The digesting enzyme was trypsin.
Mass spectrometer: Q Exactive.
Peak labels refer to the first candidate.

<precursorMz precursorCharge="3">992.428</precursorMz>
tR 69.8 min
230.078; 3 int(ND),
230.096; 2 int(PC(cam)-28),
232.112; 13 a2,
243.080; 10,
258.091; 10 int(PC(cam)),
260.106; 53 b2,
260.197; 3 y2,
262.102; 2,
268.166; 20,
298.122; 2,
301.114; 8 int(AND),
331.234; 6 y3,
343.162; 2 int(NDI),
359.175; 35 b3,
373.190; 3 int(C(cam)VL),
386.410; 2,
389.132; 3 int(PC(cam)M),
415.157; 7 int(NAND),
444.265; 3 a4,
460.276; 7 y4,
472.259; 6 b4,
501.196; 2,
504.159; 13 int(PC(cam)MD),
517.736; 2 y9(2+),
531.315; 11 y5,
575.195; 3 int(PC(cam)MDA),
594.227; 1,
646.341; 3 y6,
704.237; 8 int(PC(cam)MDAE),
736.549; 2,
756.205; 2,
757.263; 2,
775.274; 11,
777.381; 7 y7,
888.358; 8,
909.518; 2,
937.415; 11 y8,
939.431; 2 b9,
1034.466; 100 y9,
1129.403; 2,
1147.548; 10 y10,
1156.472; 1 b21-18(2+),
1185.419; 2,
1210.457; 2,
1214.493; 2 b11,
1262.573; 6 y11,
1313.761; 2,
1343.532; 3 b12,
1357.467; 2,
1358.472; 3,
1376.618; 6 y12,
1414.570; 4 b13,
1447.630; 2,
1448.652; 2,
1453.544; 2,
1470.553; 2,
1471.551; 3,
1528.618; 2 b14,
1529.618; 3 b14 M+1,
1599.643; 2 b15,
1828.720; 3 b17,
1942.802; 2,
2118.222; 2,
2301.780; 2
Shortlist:
  VC(cam)VLGDASHC(cam)DEANANDIPC(cam)MDAEALK (high)
Modifications: carbamidomethylation on C2, carbamidomethylation on C10 and carbamidomethylation on C20
Elemental formula: C119H191N35O46S4
Theoretical neutral mass: 2974.2565 Da
Matched intensity: 80%
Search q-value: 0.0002